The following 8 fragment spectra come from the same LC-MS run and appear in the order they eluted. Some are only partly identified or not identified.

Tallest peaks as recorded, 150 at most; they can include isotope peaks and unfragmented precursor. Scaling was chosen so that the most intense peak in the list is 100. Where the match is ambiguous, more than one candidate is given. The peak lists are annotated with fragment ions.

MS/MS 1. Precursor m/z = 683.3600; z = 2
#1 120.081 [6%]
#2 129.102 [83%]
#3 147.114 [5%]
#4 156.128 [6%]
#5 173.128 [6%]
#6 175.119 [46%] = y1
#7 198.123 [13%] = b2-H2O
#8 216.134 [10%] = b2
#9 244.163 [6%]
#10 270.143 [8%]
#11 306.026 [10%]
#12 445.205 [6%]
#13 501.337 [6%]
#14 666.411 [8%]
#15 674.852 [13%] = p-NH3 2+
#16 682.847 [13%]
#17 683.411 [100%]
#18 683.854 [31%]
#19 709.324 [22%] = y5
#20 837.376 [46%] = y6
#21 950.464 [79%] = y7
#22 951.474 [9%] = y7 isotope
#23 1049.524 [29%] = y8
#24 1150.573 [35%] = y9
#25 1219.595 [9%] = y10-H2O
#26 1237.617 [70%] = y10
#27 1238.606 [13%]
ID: KSTVLQQQYN(+0.98)R
Probability: 85%
Close rivals: KSTVLQQ(+0.98)QYNR - 5%; KSTVLQQQ(+0.98)YNR - 5%
Mods: deamidation on N10
Intensity explained: 55%
Bonds covered: 7 of 10

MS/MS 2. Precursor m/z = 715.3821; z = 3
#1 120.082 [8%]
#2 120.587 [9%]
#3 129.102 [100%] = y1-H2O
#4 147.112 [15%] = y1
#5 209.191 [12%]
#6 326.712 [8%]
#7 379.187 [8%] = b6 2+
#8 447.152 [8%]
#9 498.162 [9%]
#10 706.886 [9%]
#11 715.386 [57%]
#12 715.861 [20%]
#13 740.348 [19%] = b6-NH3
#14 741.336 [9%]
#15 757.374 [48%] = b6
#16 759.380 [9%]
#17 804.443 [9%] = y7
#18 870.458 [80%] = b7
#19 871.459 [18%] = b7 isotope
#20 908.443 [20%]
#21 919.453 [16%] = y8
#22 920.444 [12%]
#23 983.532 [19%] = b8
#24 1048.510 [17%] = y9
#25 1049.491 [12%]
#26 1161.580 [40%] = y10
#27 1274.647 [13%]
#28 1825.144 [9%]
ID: KLEEEQIILEDQNCKLAK
Probability: 90%
Close rivals: -
Mods: none
Intensity explained: 64%
Bonds covered: 7 of 17

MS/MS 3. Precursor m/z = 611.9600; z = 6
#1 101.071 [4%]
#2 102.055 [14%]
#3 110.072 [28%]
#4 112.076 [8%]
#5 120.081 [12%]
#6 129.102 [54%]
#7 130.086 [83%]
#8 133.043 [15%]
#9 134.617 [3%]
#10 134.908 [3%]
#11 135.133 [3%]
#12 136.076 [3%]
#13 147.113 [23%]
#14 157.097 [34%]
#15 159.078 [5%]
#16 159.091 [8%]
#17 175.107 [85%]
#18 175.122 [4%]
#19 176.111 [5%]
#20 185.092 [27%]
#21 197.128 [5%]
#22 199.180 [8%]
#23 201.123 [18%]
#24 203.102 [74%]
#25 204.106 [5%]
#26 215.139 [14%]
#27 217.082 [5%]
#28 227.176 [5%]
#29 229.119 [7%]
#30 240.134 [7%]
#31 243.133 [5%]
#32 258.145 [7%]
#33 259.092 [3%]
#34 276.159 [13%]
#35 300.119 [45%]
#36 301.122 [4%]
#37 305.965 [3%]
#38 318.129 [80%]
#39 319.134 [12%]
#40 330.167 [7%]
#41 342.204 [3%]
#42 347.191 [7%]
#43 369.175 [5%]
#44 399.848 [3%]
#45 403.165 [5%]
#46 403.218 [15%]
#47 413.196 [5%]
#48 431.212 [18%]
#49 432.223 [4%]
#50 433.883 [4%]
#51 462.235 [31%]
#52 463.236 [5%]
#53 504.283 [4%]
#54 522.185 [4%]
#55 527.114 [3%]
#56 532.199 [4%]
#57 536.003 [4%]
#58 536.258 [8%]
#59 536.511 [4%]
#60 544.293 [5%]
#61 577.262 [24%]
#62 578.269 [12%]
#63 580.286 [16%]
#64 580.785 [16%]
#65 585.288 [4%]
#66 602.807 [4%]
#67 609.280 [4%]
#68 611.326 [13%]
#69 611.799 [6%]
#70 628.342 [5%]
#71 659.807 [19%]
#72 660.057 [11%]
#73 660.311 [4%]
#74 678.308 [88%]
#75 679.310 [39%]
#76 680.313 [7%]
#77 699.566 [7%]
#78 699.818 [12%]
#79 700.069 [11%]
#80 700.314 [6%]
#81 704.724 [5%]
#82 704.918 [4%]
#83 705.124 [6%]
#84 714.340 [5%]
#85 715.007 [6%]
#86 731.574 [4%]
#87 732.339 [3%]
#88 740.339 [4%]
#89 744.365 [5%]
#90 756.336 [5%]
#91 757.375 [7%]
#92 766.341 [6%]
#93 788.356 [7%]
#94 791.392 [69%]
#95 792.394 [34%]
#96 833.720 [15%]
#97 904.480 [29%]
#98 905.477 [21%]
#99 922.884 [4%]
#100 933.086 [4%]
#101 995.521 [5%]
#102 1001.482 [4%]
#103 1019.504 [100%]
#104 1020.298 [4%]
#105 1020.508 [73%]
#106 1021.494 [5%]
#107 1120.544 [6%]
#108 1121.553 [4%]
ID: not identified

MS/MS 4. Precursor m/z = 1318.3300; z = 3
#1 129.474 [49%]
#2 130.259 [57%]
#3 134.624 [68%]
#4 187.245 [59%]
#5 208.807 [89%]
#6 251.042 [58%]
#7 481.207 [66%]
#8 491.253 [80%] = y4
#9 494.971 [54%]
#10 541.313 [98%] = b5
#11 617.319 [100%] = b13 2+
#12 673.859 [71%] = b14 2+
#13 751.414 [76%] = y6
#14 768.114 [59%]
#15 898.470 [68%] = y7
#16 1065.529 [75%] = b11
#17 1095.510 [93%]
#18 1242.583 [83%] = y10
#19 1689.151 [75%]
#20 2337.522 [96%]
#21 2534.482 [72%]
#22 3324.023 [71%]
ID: VRVGEPGQAGNPALVSAYGTGLEGGTTGIQSEFFINTTR via the M+1 peak
Probability: 50%
Close rivals: VRVGEPGQAGNPALVSAYGTGLEGGTTGIQ(+0.98)SEFFINTTR - 10%

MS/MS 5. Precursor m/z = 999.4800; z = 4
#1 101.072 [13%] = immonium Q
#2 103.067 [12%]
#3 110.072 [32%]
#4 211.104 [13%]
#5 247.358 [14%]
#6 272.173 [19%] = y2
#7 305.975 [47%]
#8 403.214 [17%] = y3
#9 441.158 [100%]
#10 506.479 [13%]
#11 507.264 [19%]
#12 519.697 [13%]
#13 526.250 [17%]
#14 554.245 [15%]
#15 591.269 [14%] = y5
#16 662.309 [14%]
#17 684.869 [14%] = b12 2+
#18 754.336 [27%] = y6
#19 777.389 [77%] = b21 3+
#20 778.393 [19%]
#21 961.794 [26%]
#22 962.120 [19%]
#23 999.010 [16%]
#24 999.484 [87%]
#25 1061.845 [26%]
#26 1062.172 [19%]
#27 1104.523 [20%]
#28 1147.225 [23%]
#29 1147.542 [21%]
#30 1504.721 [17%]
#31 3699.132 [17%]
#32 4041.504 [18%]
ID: LKDINKVAEDLESEGLM(+15.99)AEEVQAVQQQEVYGMMPR via the M+1 peak
Probability: 25%
Close rivals: LKDINKVAEDLESEGLM(+15.99)AEEVQ(+0.98)AVQQQEVYGMMPR - 10%; LKDINKVAEDLESEGLM(+15.99)AEEVQAVQ(+0.98)QQEVYGMMPR - 5%; LKDINKVAEDLESEGLM(+15.99)AEEVQAVQQQ(+0.98)EVYGMMPR - 5%

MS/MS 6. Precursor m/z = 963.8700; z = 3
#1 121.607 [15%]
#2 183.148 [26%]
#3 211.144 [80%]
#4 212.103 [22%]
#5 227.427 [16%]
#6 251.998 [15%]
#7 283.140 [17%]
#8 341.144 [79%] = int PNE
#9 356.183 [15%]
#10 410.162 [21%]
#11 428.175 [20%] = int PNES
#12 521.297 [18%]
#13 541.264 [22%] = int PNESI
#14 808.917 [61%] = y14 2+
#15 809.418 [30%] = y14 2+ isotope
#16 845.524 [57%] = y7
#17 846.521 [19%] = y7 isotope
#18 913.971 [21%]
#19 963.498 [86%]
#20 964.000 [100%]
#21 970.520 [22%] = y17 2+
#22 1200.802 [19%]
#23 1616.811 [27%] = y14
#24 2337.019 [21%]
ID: VVPNESIPIIPIPDDMEAIPVKQFVK via the M+1 peak
Probability: 55%
Close rivals: -

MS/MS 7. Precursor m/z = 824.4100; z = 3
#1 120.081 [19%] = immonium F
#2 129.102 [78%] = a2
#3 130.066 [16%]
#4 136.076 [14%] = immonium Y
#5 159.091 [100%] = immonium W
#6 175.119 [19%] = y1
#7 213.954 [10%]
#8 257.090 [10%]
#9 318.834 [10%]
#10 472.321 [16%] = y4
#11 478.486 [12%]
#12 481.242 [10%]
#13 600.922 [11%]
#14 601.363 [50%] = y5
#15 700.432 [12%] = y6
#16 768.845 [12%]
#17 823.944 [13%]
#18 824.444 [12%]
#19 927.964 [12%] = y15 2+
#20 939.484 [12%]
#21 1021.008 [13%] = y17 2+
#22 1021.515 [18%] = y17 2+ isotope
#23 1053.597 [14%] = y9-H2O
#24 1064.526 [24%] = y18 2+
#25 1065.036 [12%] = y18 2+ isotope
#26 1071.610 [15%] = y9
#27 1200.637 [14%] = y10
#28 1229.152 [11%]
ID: GVWSGEYSFEKEEELVELLAR via the M+1 peak
Probability: 90%
Close rivals: -
Mods: none
Intensity explained: 76%
Bonds covered: 9 of 20

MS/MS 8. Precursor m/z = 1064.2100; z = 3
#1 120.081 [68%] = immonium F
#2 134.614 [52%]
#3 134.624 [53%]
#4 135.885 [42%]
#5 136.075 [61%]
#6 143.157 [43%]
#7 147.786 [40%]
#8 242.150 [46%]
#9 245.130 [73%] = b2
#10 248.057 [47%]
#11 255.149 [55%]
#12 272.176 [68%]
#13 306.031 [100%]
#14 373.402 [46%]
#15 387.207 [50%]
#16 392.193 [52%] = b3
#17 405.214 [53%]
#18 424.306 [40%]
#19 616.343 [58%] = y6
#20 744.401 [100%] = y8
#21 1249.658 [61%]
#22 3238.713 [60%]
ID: LMFVNDVNLENSSLEEAVEALKGAPSGTVR via the M+1 peak
Probability: 40%
Close rivals: LMFVN(+0.98)DVNLENSSLEEAVEALKGAPSGTVR - 5%; LMFVNDVN(+0.98)LENSSLEEAVEALKGAPSGTVR - 5%; LMFVNDVNLEN(+0.98)SSLEEAVEALKGAPSGTVR - 5%

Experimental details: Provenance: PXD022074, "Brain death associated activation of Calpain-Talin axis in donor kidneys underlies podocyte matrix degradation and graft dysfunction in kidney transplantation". Source organism: Homo sapiens. Sample conditions: run type: fraction series; material: kidney cortex biopsy, pooled; fraction: gel slice 04. Digestion protease: trypsin. MS/MS acquired on Q Exactive HF.